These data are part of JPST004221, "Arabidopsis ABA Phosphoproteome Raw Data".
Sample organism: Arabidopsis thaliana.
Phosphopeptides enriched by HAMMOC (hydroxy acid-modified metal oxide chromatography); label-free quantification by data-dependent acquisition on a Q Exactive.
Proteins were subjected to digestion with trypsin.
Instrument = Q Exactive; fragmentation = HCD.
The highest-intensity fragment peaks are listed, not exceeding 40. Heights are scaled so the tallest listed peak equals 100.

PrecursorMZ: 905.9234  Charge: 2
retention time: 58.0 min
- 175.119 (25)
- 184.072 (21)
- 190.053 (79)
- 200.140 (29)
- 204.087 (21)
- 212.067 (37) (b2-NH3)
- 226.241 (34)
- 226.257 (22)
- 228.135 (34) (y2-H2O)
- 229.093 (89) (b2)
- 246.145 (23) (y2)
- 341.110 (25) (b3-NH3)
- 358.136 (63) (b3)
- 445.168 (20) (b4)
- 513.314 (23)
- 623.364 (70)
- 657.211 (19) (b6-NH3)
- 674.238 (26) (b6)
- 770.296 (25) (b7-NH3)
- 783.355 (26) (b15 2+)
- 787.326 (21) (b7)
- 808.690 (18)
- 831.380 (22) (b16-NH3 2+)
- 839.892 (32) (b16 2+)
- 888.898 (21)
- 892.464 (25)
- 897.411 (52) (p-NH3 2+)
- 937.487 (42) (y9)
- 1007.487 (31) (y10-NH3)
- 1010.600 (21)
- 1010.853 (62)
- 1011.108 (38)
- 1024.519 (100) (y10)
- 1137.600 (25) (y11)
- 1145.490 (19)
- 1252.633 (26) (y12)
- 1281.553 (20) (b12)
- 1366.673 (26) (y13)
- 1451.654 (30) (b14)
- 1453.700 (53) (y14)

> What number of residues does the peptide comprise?
17 residues long.

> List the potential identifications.
NNESNDISGNHVGININ
Match confidence: 99%